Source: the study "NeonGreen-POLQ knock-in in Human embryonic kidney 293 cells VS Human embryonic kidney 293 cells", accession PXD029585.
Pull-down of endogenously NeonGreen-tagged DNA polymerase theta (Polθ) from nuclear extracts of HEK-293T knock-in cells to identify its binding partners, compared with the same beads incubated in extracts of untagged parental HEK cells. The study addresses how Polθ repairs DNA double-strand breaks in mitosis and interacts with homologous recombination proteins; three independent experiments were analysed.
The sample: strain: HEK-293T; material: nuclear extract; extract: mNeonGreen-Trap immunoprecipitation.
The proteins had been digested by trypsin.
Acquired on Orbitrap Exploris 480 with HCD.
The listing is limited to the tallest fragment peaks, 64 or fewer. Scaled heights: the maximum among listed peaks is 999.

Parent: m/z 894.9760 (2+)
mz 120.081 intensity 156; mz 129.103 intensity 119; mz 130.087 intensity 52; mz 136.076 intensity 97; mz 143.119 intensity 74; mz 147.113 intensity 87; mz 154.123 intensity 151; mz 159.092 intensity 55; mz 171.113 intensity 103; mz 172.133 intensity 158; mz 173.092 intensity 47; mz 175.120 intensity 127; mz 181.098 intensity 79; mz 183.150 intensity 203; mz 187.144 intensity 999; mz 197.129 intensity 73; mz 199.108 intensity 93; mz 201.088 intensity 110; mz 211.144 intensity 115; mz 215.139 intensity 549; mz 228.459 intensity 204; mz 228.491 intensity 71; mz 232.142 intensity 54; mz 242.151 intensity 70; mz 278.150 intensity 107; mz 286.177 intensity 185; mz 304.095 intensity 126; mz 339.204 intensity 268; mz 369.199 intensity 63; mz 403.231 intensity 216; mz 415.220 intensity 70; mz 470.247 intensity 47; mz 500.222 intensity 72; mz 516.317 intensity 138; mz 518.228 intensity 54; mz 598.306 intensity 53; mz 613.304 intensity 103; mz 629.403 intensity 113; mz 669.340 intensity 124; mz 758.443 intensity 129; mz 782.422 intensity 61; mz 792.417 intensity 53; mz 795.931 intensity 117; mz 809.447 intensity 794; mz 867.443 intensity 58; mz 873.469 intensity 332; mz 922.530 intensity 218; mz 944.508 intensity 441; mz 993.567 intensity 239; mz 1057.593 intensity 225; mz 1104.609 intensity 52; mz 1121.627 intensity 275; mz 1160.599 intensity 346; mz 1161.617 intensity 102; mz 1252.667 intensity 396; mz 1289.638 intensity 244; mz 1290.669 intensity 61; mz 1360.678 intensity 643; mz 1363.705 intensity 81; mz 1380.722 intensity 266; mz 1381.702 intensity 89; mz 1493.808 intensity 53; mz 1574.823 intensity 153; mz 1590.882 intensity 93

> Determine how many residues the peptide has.
16 residues in total.

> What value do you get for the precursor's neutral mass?
The expression (m/z − 1.00728) × 2 evaluates to 1787.937 Da.

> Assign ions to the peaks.
175.120 y1 +R; 232.142 y2 +G; 369.199 y3 +H; 809.447 y7; 922.530 y8 +I; 993.567 y9 +A; 1121.627 y10 +Q; 1252.667 y11 +M; 1380.722 y12 +Q; 1493.808 y13 +I; 795.931 y14^2+ +P; 199.108 b2 +PT; 867.443 b8; 792.417 y7-NH3; 1104.609 y10-NH3; 1363.705 y12-NH3; 181.098 b2-H2O; 278.150 b3-H2O; 1290.669 b12-NH3; 171.113 a2; 339.204 PIQ internal; 470.247 PIQM internal; 598.306 PIQMQ internal; 669.340 PIQMQA internal

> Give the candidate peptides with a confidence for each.
PTPIQMQAIPVMLHGR
Estimated probability: 0.90

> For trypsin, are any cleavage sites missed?
No site was missed.

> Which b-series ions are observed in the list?
b2 and b8.

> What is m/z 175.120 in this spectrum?
For m/z 175.120, the assignment is y1: the last residue (R), charge 1+.